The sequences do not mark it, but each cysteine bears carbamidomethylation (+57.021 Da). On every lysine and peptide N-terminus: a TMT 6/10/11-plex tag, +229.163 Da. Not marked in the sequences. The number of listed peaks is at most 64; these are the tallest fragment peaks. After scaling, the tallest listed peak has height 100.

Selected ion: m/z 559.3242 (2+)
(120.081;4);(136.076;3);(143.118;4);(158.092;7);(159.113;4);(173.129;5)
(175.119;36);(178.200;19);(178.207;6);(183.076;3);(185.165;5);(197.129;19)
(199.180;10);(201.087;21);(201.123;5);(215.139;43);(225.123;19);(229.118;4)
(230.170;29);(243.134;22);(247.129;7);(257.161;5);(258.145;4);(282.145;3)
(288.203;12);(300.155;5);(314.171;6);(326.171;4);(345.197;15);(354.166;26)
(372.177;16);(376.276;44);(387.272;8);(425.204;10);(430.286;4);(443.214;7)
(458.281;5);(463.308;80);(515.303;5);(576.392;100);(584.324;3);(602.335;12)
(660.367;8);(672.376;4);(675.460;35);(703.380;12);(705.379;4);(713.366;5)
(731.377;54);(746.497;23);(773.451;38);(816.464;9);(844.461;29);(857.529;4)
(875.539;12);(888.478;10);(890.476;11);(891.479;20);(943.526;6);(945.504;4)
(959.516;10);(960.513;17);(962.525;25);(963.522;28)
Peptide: DLGSELVR
ID confidence: almost certain, 99%
Modifications: only the fixed ones
Formula: C45[13C]4H85N12[15N]O16
Monoisotopic mass: 1116.6342 Da
Precursor error: -0.3 ppm
Organism: Mus musculus
Peak identities: 158.092 [y1-NH3]; 175.119 [y1]; 230.170 [cleaved tag]; 257.161 [y2-NH3]; 258.145 [internal LGS]; 345.197 [b1]; 387.272 [y3]; 430.286 [a2]; 458.281 [b2]; 515.303 [b3]; 584.324 [b4-H2O]; 602.335 [b4]; 660.367 [y6]; 703.380 [a5]; 713.366 [b5-H2O]; 731.377 [b5]; 773.451 [y7]; 816.464 [a6]; 844.461 [b6]; 943.526 [b7]

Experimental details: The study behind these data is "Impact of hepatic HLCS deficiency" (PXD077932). Taxonomy: Mus musculus. Sample conditions: run type: fraction series; material: liver; genotype: Hlcs floxed; time: 24 h fasted; tmt mix: eGFP-injected control and iCre-injected Hlcs liver knockout; fraction: 18. The digest was prepared with trypsin. Peptides were fragmented with HCD and the spectra were recorded on Orbitrap Fusion Lumos.